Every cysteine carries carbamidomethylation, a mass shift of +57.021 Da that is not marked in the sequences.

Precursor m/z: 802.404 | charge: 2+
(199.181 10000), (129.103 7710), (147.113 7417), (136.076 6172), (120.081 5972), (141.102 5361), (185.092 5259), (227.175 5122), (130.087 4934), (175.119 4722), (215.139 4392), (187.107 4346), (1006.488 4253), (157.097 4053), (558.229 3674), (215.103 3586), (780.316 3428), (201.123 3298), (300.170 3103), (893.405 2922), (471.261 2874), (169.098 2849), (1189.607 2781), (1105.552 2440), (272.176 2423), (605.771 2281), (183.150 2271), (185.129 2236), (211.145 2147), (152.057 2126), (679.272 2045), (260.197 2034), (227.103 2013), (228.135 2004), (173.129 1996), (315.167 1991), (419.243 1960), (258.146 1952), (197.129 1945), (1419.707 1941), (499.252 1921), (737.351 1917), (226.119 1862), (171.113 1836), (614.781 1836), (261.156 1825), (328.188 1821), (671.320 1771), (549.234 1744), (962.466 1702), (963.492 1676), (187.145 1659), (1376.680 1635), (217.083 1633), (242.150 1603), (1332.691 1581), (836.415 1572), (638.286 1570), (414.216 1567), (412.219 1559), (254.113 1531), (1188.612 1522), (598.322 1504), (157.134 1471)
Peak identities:
147.113 y1
261.156 y2
679.272 y5
780.316 y6
893.405 y7
1006.488 y8
1105.552 y9
1332.691 y12
1419.707 y13
185.092 b2
499.252 b6
598.322 b7
129.103 y1-H2O
130.087 y1-NH3
254.113 b3-H2O
157.097 a2
228.135 int GGL
315.167 int SGGL
412.219 int PSGGL
Best hit: SPSGGLVLLTCEENK
Estimated probability: 0.99
Runners-up: -
Formula: C67H114N18O25S; Share of listed intensity explained: 33%; Neutral mass: 1602.793 Da

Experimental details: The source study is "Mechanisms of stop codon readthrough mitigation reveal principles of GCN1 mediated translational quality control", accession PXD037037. Species listed for the study: Caenorhabditis elegans and Homo sapiens. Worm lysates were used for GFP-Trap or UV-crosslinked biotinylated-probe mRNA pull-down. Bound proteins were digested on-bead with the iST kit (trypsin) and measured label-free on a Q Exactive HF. Digestion protease: trypsin. Instrument = Q Exactive HF; fragmentation = HCD.